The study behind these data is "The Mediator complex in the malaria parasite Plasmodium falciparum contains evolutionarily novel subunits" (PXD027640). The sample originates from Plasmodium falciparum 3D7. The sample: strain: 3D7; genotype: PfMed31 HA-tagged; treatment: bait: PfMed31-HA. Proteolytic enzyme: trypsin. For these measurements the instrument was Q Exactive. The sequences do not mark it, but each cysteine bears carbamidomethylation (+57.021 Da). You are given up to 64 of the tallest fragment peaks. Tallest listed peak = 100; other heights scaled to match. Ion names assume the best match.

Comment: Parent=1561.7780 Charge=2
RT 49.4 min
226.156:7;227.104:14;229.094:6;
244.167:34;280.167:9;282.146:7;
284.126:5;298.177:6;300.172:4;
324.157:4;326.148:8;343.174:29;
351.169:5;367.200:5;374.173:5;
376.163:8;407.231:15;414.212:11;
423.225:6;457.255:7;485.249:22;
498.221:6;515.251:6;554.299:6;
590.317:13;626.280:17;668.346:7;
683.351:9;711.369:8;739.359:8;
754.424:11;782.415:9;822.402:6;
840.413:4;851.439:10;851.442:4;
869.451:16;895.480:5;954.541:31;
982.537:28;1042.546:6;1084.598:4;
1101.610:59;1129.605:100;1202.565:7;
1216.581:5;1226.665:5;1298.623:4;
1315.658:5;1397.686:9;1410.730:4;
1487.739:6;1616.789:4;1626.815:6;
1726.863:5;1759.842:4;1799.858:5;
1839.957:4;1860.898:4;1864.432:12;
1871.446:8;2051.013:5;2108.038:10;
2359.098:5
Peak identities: 1397.686 = y12 | 1726.863 = y15 +LTD | 2051.013 = y18 +PNL | 2108.038 = y19 +G | 300.172 = b2 +IW | 1839.957 = b17
Suggested sequence: IWAFGPETIGPNLLTDNTSGIQYMNEIK 60%
Neutral mass: 3121.541 Da